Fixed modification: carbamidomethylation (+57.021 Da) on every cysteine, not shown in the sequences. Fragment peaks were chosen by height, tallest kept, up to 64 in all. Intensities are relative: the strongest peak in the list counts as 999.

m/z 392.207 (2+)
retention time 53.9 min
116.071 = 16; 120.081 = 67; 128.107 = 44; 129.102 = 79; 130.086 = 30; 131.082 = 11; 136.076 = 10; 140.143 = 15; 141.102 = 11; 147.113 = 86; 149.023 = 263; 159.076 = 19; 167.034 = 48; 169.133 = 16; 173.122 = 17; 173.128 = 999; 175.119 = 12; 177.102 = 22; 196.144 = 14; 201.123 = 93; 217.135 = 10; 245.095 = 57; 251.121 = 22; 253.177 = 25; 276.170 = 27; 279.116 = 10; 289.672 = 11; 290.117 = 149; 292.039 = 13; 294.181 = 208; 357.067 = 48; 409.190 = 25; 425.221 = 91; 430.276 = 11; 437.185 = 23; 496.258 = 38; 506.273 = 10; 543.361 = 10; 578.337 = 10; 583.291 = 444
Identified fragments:
- 147.113: y1 +K
- 294.181: y2 +F
- 425.221: y3 +M
- 496.258: y4 +A
- 583.291: y5 +S
- 201.123: b2 +SI
- 129.102: y1-H2O
- 130.086: y1-NH3
- 276.170: y2-H2O
- 173.128: a2
- 131.082: SA-CO internal
- 159.076: SA internal
- 251.121: MF-CO internal
- 279.116: MF internal
- 290.117: SAM internal
- 437.185: SAMF internal
- 120.081: immonium F
Putative peptide: SISAMFK
Confidence: 0.99
Competing matches: none in contention
Modified residues: none | Calculated monoisotopic mass: 782.3997 Da | Source protein: Fatty acid synthase subunit alpha (A0A0F7SEZ3) | Species: Phaffia rhodozyma | Precursor neutral mass: 782.399 Da | Order not fixed by the main ion series: S1-I2

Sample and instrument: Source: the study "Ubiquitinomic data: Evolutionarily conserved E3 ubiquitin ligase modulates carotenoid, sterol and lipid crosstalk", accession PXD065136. Taxonomy: Phaffia rhodozyma. Sample details: strain: CBS 6938; genotype: wild type; material: cells; time: 12 h culture; extract: K-ε-GG ubiquitin remnant peptide enrichment. The protein sample was treated with trypsin for digestion. MS/MS on Q Exactive HF-X, fragmentation by HCD.